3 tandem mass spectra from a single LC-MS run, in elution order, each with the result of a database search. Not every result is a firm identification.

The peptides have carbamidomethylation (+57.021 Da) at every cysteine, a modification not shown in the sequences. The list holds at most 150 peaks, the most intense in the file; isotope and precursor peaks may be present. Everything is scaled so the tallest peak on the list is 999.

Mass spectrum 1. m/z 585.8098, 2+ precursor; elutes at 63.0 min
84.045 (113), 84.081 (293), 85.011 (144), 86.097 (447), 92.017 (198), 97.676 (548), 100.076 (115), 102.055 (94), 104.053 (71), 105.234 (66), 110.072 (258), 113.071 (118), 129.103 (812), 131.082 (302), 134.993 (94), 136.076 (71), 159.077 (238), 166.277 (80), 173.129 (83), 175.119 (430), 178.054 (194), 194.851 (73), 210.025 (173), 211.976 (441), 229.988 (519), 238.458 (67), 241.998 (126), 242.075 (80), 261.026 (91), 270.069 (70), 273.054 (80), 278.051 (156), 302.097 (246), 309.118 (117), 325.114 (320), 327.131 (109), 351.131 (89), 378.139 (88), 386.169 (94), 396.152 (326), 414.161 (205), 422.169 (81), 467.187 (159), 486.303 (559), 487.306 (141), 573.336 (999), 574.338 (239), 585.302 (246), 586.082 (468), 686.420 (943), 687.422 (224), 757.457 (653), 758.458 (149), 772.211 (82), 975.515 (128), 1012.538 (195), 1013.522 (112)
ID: unidentified
Measured neutral mass: 1169.605 Da

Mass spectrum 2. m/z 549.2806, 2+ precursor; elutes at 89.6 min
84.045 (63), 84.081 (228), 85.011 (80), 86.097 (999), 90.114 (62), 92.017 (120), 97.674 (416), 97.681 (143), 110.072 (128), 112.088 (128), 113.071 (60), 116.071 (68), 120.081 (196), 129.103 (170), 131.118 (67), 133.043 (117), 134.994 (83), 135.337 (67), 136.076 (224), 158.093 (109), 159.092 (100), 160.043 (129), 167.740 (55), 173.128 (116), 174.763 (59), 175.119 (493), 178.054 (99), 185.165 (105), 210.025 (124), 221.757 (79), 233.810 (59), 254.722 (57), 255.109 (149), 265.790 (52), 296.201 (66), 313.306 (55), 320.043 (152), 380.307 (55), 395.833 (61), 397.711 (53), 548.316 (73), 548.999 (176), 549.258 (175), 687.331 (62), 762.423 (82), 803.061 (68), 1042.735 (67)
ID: no reliable match
Measured neutral mass: 1096.547 Da

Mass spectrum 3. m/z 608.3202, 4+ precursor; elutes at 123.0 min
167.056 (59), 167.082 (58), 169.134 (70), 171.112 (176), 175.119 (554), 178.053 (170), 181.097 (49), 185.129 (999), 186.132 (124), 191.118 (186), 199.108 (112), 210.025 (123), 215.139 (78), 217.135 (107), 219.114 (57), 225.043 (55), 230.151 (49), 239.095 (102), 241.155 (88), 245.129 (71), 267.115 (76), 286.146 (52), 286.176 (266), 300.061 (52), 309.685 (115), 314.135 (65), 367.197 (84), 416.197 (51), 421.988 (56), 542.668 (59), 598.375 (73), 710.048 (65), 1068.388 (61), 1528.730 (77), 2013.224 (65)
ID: none found
Measured neutral mass: 2429.252 Da

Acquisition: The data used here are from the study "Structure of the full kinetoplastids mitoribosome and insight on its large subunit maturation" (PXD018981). Organisms in this study: Leishmania tarentolae and Trypanosoma cruzi cruzi. Cleaved with trypsin. The peptide ions were fragmented by HCD; the mass spectrometer was Q Exactive.